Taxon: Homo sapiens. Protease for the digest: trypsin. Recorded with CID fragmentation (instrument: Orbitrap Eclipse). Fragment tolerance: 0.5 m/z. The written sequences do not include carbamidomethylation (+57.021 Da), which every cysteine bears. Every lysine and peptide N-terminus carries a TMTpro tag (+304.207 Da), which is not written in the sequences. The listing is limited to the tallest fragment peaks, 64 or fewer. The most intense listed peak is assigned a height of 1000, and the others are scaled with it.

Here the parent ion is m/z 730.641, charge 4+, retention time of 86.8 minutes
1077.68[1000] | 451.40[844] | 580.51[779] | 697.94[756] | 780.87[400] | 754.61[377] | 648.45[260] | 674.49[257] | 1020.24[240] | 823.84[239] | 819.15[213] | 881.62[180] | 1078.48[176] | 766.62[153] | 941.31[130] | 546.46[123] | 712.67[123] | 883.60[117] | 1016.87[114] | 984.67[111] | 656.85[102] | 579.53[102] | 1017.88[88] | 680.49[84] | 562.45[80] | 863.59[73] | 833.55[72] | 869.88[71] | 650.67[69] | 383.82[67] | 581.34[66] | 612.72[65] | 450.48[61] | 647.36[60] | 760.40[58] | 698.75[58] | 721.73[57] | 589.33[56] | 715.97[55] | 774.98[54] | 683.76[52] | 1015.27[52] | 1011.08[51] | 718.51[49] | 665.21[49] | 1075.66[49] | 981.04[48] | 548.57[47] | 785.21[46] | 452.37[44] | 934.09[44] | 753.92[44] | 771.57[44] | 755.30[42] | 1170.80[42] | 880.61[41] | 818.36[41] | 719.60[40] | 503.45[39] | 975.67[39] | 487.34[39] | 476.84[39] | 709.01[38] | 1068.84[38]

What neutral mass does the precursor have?
That works out to 2918.535 Da: (m/z − 1.00728) × 4.

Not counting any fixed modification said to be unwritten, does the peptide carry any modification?
No, there is none to report.

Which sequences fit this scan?
KQEETAVLEEDSADWEK (confidence 99%)

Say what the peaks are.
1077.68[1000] b14++ | 451.40[844] y1+ | 580.51[779] y2+ | 697.94[756] b7++ or y9-H2O++ | 780.87[400] unknown | 754.61[377] b8++ | 648.45[260] b6++ | 674.49[257] unknown | 1020.24[240] b13++ | 823.84[239] unknown | 819.15[213] b9++ | 881.62[180] y4+ | 1078.48[176] unknown | 766.62[153] y3+ | 941.31[130] b11++ | 546.46[123] unknown | 712.67[123] unknown | 883.60[117] b10++ | 1016.87[114] unknown | 984.67[111] b12++ | 656.85[102] unknown | 579.53[102] unknown | 1017.88[88] unknown | 680.49[84] unknown | 562.45[80] unknown | 863.59[73] y4-H2O+ | 833.55[72] unknown | 869.88[71] unknown | 650.67[69] unknown | 383.82[67] unknown | 581.34[66] y2+ isotope | 612.72[65] unknown | 450.48[61] unknown | 647.36[60] unknown | 760.40[58] unknown | 698.75[58] unknown | 721.73[57] unknown | 589.33[56] unknown | 715.97[55] unknown | 774.98[54] unknown | 683.76[52] unknown | 1015.27[52] unknown | 1011.08[51] unknown | 718.51[49] unknown | 665.21[49] unknown | 1075.66[49] unknown | 981.04[48] unknown | 548.57[47] unknown | 785.21[46] unknown | 452.37[44] y1+ isotope | 934.09[44] unknown | 753.92[44] unknown | 771.57[44] unknown | 755.30[42] unknown | 1170.80[42] b15++ | 880.61[41] unknown | 818.36[41] unknown | 719.60[40] unknown | 503.45[39] unknown | 975.67[39] unknown | 487.34[39] unknown | 476.84[39] unknown | 709.01[38] unknown | 1068.84[38] unknown